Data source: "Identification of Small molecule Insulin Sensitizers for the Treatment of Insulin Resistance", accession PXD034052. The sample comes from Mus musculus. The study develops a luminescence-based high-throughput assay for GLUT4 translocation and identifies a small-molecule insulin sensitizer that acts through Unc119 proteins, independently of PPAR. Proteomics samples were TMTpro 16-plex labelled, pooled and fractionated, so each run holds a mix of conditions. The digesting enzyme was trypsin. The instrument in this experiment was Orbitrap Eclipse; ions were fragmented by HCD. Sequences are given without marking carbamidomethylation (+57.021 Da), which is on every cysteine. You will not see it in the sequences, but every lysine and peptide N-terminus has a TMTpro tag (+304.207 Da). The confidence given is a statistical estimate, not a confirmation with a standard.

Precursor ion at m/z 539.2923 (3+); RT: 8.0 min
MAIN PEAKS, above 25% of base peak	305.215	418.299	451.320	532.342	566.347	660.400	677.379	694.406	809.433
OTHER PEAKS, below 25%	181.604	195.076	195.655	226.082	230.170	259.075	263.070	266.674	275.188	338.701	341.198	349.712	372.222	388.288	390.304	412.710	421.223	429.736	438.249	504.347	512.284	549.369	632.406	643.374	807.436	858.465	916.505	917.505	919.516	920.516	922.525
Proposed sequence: LNQM[Oxidation]DQDK (prob. 0.99)
Modifications: oxidation on M4 | Formula: C55[13C]14H116N14[15N]4O23S | Theoretical neutral mass: 1614.8533 Da | Error: +1.1 ppm | Cleavages seen: 7 of 7 | Protein: DNA replication licensing factor MCM2 (Mcm2, P97310) | Position in protein: 735-742 | Taxon: Mus musculus | Measured neutral mass: 1614.855 Da | Order taken from the database: none
Peak annotations:
  263.070 internal-M[Oxidation]D
  305.215 tag ion
  338.701 y3-H2O++
  390.304 a1
  418.299 b1
  451.320 y1
  504.347 a2
  532.342 b2
  566.347 y2
  632.406 a3
  643.374 b3-NH3
  660.400 b3
  677.379 y3-NH3
  694.406 y3
  807.436 b4
  809.433 y4
  858.465 b5-CH4SO